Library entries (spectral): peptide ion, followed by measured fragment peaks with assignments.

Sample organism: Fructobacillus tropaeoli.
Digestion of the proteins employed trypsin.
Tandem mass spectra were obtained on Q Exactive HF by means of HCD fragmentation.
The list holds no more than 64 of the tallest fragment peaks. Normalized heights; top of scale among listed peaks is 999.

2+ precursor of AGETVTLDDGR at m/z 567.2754
676.325 999 = y6
232.140 965 = y2
102.055 719 = Imm-E
129.066 699 = b2
72.081 585 = Imm-V
213.082 521
110.072 489
341.145 468 = b4-H2O
70.066 462
347.167 445 = y3
258.108 368 = b3
462.193 364 = y4
575.278 353 = y5
86.097 331 = Imm-L/I
187.071 307 = internal GE
173.128 298 = internal TV-CO
155.082 275
84.045 260 = Imm-E-H2O
129.102 243
147.113 239
101.071 239 = a2
270.108 236 = internal GET-H2O
127.087 234
359.156 233 = b4
412.221 219
84.081 216
88.040 194 = Imm-D
775.396 189 = y7
231.097 182 = internal ET
288.119 180 = internal GET
440.213 174 = b5-H2O
201.123 166 = internal TV
183.113 162 = internal TV-H2O
395.191 153
130.087 146
185.092 132
175.119 128 = y1
217.082 124
312.155 123
266.150 115
136.076 113
303.742 108
230.113 104 = a3
187.144 104
173.092 96
183.076 92
130.050 82
258.143 80
74.061 78 = Imm-T
284.161 77
369.176 74
632.303 74
159.077 72 = internal GE-CO
323.134 70
503.284 68
388.255 66
413.205 63
181.060 63
298.103 61
155.118 61
228.134 59
313.152 59
876.452 58
172.107 57
How sure: 99%

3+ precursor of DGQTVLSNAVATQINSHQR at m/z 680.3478
86.097 999 = Imm-L/I
101.071 537 = Imm-Q
72.081 433 = Imm-V
120.081 341
384.150 263 = b4-H2O
129.102 235
190.082 231
173.056 220 = b2
84.045 218 = Imm-Q-NH3
173.092 218 = internal AT
273.119 215 = a3
233.164 215
145.097 202 = internal AT-CO
74.061 186 = Imm-T
301.114 182 = b3
386.203 152 = internal GQTV
201.123 150 = internal TV
110.072 150 = Imm-H
402.161 136 = b4
87.056 134 = Imm-N
173.128 125 = internal TV-CO
175.119 117 = y1
186.087 115 = internal GQ
172.071 107
283.103 100 = b3-H2O
202.082 99 = internal SN
641.313 94 = y5
303.178 93 = y2
483.220 92 = b5-H2O
136.076 90
84.081 86
372.187 85 = internal SNAV
145.061 77 = a2
88.040 74 = a1
70.066 73
440.245 71
527.268 69 = y4
212.103 67 = internal QT-H2O
143.118 65 = internal AV-CO
147.113 63
485.274 62
303.727 60
438.197 59
230.114 59 = internal QT
599.313 57
273.155 57
102.056 57
315.166 56 = internal LSN
385.136 56 = b4-NH3
285.156 55 = internal NAV
367.124 51
327.167 50
366.138 49
301.150 48 = internal ATQ
754.392 46 = y6
187.144 46
355.161 46
183.112 45 = internal TV-H2O
56.050 44
129.066 44
127.050 43
213.086 41
171.112 40 = internal AV
297.156 40 = internal LSN-H2O
How sure: 99%